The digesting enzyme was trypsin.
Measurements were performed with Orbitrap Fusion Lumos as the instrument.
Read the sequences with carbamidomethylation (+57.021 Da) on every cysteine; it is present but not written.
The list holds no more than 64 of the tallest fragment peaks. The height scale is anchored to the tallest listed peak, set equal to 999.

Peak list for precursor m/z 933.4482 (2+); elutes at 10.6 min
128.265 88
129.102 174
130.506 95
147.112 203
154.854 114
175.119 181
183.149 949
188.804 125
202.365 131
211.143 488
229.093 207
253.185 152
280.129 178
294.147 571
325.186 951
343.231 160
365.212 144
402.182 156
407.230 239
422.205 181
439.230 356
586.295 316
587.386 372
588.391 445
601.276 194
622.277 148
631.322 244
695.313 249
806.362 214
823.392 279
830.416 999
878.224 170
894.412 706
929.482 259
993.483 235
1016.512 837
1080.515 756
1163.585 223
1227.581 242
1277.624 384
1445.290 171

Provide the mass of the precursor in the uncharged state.
1864.882 Da. Working: subtract the proton mass 1.00728 from the m/z, then multiply by 2.

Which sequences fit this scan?
EAPLNNFSVAQCQLM[Oxidation]K
Reliability: very high
Other possibilities: none close

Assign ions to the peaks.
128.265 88 unknown
129.102 174 y1-H2O
130.506 95 unknown
147.112 203 y1
154.854 114 unknown
175.119 181 unknown
183.149 949 unknown
188.804 125 unknown
202.365 131 unknown
211.143 488 unknown
229.093 207 unknown
253.185 152 unknown
280.129 178 b3-H2O
294.147 571 y2
325.186 951 internal PLN
343.231 160 y3-CH4SO
365.212 144 unknown
402.182 156 internal CQL
407.230 239 y3
422.205 181 unknown
439.230 356 internal PLNN
586.295 316 internal PLNNF
587.386 372 unknown
588.391 445 unknown
601.276 194 unknown
622.277 148 b6-NH3
631.322 244 y5-CH4SO
695.313 249 y5
806.362 214 unknown
823.392 279 unknown
830.416 999 y7-CH4SO
878.224 170 unknown
894.412 706 y7
929.482 259 y8-CH4SO
993.483 235 y8
1016.512 837 y9-CH4SO
1080.515 756 y9
1163.585 223 y10-CH4SO
1227.581 242 y10
1277.624 384 y11-CH4SO
1445.290 171 unknown

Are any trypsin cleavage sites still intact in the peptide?
There are none.

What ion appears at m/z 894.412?
m/z 894.412 corresponds to y7, i.e. the last 7 residues (AQCQLMK), charge 1+.

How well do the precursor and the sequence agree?
From the calculated m/z, 933.4479, an error of +0.4 ppm follows.